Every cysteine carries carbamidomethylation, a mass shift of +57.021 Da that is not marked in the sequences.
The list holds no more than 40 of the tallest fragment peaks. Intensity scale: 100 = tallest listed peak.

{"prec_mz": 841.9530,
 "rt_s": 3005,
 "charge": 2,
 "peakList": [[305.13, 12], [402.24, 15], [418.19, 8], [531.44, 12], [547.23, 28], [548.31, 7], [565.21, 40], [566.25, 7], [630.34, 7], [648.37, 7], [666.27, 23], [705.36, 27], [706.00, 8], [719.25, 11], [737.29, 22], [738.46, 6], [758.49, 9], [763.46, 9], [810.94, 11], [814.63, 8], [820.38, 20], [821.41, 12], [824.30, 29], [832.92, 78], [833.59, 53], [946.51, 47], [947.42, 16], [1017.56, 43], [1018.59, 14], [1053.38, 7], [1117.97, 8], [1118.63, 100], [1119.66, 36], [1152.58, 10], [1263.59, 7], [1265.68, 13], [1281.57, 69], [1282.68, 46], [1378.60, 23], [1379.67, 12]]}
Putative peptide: TGDKYTATSQVLLSAK
Est. probability: 99%
PTMs: none
Formula: C73H123N19O26
Monoisotopic mass: 1681.8887 Da
Bond coverage: 10 of 15
Precursor neutral mass: 1681.891 Da
Ion assignments: 305.13 y3+, 402.24 b4+, 418.19 y4+, 531.44 y5+, 547.23 b5-H2O+, 565.21 b5+, 566.25 b5+ isotope, 630.34 y6+, 648.37 b6-H2O+, 666.27 b6+, 705.36 y13++, 719.25 b7-H2O+, 737.29 b7+, 738.46 b7+ isotope, 758.49 y7+, 820.38 b8-H2O+, 821.41 b8-H2O+ isotope, 832.92 precursor-H2O++, 946.51 y9+, 947.42 y9+ isotope, 1017.56 y10+, 1018.59 y10+ isotope, 1053.38 b10+, 1118.63 y11+, 1119.66 y11+ isotope, 1152.58 b11+, 1263.59 y12-H2O+, 1265.68 b12+, 1281.57 y12+, 1282.68 y12+ isotope, 1378.60 b13+, 1379.67 b13+ isotope

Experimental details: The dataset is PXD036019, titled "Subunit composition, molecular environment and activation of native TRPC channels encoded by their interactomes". The study covers Mus musculus and Rattus norvegicus. Recorded for this sample: material: brain plasma membrane-enriched fraction; extract: solubilised in ComplexioLyte CL-91. Digestion protease: trypsin. The fragment scans are low resolution (about ±0.5 m/z).